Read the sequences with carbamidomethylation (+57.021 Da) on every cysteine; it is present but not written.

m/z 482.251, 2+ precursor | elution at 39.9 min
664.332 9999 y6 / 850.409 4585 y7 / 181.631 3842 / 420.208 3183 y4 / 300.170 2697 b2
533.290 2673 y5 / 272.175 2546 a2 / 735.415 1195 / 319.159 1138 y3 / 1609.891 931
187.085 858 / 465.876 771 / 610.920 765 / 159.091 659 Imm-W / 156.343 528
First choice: IWMLTGDK (high)
Modifications: none | Calculated monoisotopic mass: 962.4895 Da | Share of listed intensity explained: 76% | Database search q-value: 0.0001 | Protein match: Phospholipid-transporting ATPase NEO1 (NEO1, P40527) | Protein positions: 770-777 | Taxon: Saccharomyces cerevisiae | Neutral mass: 962.487 Da | Order not fixed by the main ion series: G6-K8

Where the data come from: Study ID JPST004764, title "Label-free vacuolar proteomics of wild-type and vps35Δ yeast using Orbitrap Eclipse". Organism: Saccharomyces cerevisiae. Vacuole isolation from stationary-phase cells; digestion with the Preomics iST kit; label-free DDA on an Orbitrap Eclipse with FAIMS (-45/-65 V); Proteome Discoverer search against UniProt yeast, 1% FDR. Experimental condition: strain: BY4741; material: isolated vacuoles; genotype: vps35 deletion; time: stationary phase. Digestion enzyme: trypsin. Instrument = Orbitrap Eclipse; fragmentation = HCD.